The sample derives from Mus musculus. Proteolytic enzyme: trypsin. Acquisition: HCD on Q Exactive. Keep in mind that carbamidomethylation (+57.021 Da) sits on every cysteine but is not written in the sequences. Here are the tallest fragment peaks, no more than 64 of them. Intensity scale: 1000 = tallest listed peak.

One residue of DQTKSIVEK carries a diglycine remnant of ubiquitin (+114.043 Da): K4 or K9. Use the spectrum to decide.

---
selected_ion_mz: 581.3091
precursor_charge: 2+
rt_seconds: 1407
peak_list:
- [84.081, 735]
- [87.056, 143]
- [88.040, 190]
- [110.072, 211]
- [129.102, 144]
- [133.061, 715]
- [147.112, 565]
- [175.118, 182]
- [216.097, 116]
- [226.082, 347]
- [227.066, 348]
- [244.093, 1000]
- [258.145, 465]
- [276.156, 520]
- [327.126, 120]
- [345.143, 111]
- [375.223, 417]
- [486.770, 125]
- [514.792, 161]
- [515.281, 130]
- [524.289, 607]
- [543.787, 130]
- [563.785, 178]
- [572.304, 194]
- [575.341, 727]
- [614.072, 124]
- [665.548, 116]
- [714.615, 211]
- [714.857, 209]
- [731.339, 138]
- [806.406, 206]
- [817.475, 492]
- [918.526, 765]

When tested against y1 at 147.112, y2 at 276.156 and y5 at 575.341, the placement at K4 holds and the placement at K9 does not. The position is K4, as in DQTK(gg)SIVEK.

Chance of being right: 99%
Ion assignments: 244.093 b2, 918.526 y7, 84.081 imm(K-NH3), 575.341 y5, 147.112 y1, 276.156 y2, 817.475 y6, 258.145 y2-H2O, 375.223 y3, 227.066 b2-NH3, 226.082 b2-H2O, 572.304 p-H2O++, 88.040 a1, 514.792 y8-H2O++, 129.102 y1-H2O, 515.281 y8-NH3++, 327.126 b3-H2O, 216.097 a2, 345.143 b3